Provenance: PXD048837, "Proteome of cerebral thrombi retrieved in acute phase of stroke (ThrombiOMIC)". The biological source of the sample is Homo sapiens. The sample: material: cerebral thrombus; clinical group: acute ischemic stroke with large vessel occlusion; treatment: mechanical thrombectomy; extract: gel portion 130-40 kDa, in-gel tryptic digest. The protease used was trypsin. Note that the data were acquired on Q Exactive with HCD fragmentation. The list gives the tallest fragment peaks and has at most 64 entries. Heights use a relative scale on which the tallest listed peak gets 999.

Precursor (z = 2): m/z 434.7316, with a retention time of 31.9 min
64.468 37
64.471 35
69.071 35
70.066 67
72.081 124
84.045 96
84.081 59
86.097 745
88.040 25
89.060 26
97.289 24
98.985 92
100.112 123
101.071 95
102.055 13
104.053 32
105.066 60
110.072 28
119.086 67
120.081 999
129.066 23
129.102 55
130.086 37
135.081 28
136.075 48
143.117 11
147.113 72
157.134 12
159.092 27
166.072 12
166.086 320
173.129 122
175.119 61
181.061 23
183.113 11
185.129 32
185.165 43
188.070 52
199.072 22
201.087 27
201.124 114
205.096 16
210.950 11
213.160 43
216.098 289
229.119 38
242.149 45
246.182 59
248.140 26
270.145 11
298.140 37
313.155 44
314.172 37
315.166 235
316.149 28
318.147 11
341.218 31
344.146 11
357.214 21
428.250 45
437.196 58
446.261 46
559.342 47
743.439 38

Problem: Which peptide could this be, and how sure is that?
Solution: SQVLQFF [fairly confident, 90%]

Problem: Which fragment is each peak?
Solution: F immonium = 120.081, L/I immonium = 86.097, y1 = 166.086, b2 = 216.098, b3 = 315.166, V immonium = 72.081, Q-17 immonium = 84.045, Q immonium = 101.071, internal LQ = 242.149, b4 = 428.250, y2 = 313.155, internal VL = 213.160, internal VL-28 = 185.165, b3-17 = 298.140, internal QVL = 341.218, b2-17 = 199.072